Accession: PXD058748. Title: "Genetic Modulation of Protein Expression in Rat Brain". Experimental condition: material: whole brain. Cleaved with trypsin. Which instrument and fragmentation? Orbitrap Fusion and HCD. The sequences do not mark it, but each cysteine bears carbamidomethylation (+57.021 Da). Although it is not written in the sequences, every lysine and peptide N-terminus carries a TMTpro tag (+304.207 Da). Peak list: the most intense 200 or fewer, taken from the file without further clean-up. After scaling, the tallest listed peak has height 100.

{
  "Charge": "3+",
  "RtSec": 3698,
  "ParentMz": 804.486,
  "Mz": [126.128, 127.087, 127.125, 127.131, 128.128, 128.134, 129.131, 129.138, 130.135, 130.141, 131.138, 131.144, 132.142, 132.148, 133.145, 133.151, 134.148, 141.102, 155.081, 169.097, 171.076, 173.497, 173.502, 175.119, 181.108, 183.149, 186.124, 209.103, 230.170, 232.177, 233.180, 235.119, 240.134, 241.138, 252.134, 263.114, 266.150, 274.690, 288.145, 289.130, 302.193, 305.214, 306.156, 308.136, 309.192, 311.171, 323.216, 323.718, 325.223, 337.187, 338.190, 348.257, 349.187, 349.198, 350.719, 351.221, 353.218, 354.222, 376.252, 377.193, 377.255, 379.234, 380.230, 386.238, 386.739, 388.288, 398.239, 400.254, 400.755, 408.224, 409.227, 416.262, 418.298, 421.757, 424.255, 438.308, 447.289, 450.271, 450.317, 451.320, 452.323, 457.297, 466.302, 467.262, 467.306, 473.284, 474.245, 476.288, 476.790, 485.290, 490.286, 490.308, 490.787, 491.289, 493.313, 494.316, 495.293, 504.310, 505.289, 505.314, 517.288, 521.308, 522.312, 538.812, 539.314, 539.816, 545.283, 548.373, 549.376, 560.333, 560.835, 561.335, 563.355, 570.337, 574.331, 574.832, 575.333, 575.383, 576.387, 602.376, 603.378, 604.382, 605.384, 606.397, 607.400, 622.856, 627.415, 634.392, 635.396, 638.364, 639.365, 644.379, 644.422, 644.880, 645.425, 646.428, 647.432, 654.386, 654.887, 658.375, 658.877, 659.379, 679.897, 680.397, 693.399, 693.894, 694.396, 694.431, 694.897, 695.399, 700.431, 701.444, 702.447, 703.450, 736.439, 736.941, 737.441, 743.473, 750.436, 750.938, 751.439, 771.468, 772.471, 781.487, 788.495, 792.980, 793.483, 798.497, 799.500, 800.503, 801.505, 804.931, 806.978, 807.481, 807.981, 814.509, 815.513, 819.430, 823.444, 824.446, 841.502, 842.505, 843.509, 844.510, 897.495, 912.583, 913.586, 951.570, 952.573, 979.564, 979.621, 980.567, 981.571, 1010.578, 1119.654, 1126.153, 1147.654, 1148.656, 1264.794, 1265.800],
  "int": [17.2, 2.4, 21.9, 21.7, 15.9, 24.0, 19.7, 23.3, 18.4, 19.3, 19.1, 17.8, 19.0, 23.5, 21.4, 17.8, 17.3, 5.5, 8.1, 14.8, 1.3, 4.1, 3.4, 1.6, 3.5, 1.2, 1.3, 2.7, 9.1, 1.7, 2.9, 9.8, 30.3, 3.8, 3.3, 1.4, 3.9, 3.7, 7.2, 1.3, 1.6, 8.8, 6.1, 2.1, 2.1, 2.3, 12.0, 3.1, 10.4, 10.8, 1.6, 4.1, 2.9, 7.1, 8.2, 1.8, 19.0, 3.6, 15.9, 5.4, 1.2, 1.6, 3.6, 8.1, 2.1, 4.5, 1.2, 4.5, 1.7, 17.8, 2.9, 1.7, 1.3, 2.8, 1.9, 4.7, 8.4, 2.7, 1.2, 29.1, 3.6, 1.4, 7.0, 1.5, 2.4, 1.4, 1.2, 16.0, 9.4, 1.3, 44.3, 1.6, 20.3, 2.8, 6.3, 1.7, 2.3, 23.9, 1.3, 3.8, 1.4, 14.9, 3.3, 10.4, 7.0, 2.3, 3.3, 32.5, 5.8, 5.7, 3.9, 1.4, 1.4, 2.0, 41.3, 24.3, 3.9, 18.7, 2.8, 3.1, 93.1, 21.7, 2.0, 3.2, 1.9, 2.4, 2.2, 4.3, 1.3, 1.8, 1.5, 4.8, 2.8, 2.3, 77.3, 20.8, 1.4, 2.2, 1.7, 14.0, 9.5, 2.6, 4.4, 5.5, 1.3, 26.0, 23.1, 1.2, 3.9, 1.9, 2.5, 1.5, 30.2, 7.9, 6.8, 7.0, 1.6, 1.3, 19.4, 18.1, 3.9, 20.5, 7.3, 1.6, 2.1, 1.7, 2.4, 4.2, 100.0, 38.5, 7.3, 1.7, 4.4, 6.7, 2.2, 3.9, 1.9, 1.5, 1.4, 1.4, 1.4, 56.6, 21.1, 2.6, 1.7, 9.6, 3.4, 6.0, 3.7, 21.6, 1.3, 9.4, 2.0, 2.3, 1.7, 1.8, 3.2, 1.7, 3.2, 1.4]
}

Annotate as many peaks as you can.
y(1) +K 451.320, y(2) +P 548.373, y(2)^2 274.690, y(3) +P 645.425, y(3)^2 323.216, y(4) +G 702.447, y(5) +P 799.500, y(5)^2 400.254, y(6) +L 912.583, y(10) 1264.794, b(1) +A 376.252, b(2) +A 447.289, b(3) +G 504.310, b(4) +V 603.378, b(5) +P 700.431, b(6) +A 771.468, b(7) +A 842.505, b(8) +H 979.564, b(8)^2 490.286, b(9)^2 +P 538.812, b(10) +A 1147.654, b(10)^2 574.331, b(11)^2 +P 622.856, b(12)^2 +A 658.375, b(13)^2 +A 693.894, b(14)^2 +L 750.436, b(15)^2 +L 806.978, y(3)-H2O 627.415, a(1) 348.257, a(4) 575.383, a(6) 743.473, a(7) 814.509, a(8) 951.570, a(10) 1119.654, internal PG-CO 127.087, internal PA-CO 141.102, internal PG 155.081, internal PA 169.097, internal AH-CO 181.108, internal AH 209.103, internal HP 235.119, internal PAA 240.134, internal PGP 252.134, internal PAP 266.150, internal AHP 306.156, internal APAA 311.171, internal PAPA 337.187, internal PGPP 349.187, internal PAAL 353.218, internal PAAH 377.193, internal PAPAA 408.224, internal PAALL 466.302, internal PAAHP 474.245, internal PAPAAL 521.308, internal PAAHPA 545.283, internal PAALLP 563.355, tag ion 305.214, reporter 126.128, reporter 127.125, reporter 127.131, reporter 128.128, reporter 128.134, reporter 129.131, reporter 129.138, reporter 130.135, reporter 130.141, reporter 131.138, reporter 131.144, reporter 132.142, reporter 132.148, reporter 133.145, reporter 133.151, reporter 134.148, internal PAA M+1 241.138, y(3)^2 M+1 323.718, internal PAPA M+1 338.190, internal PAAL M+1 354.222, b(1) M+1 377.255, y(5)^2 M+1 400.755, internal PAPAA M+1 409.227, y(1) M+1 452.323, internal PAALL M+1 467.306, b(8)^2 M+1 490.787, b(8)^2 M+2 491.289, b(3) M+1 505.314, internal PAPAAL M+1 522.312, b(9)^2 M+1 539.314, b(9)^2 M+2 539.816, y(2) M+1 549.376, b(10)^2 M+1 574.832, b(10)^2 M+2 575.333, a(4) M+1 576.387, b(4) M+1 604.382, b(4) M+2 605.384, y(3) M+1 646.428, y(3) M+2 647.432, b(12)^2 M+1 658.877, b(12)^2 M+2 659.379, b(13)^2 M+1 694.396, b(13)^2 M+2 694.897, b(13)^2 M+3 695.399, y(4) M+1 703.450, b(14)^2 M+1 750.938, b(14)^2 M+2 751.439, b(6) M+1 772.471, y(5) M+1 800.503, y(5) M+2 801.505, b(15)^2 M+1 807.481, b(15)^2 M+2 807.981, a(7) M+1 815.513, b(7) M+1 843.509, b(7) M+2 844.510, y(6) M+1 913.586, a(8) M+1 952.573, b(8) M+1 980.567, b(8) M+2 981.571, b(10) M+1 1148.656, y(10) M+1 1265.800

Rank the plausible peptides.
AAGVPAAHPAPAALLPGPPK
Match confidence: 0.99